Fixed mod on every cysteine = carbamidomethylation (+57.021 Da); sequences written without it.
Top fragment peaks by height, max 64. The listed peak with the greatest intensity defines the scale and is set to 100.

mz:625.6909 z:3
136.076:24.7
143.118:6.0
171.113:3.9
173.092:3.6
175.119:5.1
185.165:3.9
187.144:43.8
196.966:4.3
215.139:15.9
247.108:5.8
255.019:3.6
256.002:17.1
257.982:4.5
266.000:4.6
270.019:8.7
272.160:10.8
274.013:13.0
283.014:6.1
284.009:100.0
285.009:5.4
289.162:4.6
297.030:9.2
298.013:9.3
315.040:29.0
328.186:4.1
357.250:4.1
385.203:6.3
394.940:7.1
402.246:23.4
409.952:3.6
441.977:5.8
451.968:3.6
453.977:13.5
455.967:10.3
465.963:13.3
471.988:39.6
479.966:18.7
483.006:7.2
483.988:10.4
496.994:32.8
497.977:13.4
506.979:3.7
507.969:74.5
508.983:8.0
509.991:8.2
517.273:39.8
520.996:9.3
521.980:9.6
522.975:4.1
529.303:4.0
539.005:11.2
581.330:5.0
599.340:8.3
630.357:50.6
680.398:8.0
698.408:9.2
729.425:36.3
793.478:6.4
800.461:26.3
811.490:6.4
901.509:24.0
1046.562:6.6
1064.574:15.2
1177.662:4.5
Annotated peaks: 136.076 imm. Y, 175.119 y1, 187.144 a2, 215.139 b2, 272.160 b3, 289.162 y2, 328.186 int(LVD), 402.246 y3, 517.273 y4, 581.330 b6-H2O, 599.340 b6, 630.357 y5, 680.398 b7-H2O, 698.408 b7, 729.425 y6, 793.478 b8-H2O, 800.461 y7, 811.490 b8, 901.509 y8, 1046.562 y9-H2O, 1064.574 y9, 1177.662 y10
Shortlist:
1) TLGLVDVLYTAVLDLNR | almost certain
Chemical formula: C85H143N21O26 | Calculated mass: 1874.0513 Da | Bond coverage: 13 of 16 | Protein's organism: Homo sapiens | Precursor neutral mass: 1874.051 Da | Order taken from the database: T1-L2, L4-D6

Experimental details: The sample was prepared from Homo sapiens. Proteolytic enzyme: trypsin. Fragmentation mode: HCD.